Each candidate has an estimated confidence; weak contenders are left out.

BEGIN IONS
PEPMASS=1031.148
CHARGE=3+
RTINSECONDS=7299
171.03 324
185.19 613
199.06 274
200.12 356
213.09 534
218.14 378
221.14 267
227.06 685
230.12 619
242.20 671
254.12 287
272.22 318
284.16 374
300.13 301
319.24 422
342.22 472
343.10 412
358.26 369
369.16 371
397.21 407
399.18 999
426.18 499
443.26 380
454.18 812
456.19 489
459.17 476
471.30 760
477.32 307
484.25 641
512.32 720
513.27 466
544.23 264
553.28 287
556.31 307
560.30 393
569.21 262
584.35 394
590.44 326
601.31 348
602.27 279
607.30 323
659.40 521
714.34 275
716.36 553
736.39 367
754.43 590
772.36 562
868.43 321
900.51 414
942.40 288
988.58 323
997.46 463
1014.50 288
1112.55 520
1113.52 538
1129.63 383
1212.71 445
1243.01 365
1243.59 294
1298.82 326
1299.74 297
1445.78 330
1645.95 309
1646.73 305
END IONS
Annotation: -
Assignment: none found

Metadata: The protease here was trypsin. MS/MS fragmentation: HCD. Fragments were measured at unit resolution, so match them within 0.5 m/z.